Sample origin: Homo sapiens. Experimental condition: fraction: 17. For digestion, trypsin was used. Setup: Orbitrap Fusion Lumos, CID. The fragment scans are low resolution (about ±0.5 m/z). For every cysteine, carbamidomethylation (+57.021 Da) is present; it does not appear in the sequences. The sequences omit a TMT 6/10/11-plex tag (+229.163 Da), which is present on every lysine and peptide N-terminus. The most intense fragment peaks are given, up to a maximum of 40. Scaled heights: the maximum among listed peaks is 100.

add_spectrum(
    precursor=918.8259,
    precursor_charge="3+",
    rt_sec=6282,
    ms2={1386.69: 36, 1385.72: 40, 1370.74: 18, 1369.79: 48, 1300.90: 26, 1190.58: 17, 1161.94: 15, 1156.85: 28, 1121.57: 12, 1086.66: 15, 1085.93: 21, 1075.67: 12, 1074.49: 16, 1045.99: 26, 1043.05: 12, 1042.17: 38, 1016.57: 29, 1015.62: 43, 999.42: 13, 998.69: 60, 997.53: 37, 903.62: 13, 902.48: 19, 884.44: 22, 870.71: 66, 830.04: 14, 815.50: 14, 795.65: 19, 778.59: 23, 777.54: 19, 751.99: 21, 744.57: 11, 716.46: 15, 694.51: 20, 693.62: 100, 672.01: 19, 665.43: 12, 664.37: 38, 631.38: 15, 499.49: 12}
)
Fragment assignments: 631.38: b(4), 664.37: y(3), 665.43: y(3) M+1, 693.62: y(9)++, 716.46: a(5), 744.57: b(5), 777.54: y(4), 778.59: y(11)++, 815.50: b(6), 870.71: y(13)++, 884.44: b(7)-H2O, 902.48: b(7), 903.62: b(7) M+1, 1015.62: b(8), 1016.57: b(8) M+1, 1045.99: b(18)++, 1074.49: y(6), 1075.67: y(6) M+1, 1190.58: b(20)++, 1369.79: b(12), 1370.74: b(12) M+1, 1385.72: y(9), 1386.69: y(9) M+1
Possible sequences:
1. ADQSLASLPSGLPITCHLCQK, probability 99%
Modified residues: only the fixed ones
Formula: C113[13C]8H202N30[15N]2O36S2
Calculated monoisotopic mass: 2753.4610 Da
Explained intensity: 63%
Bonds covered: 11 of 20
From protein: Zinc finger protein basonuclin-1 (BNC1, Q01954)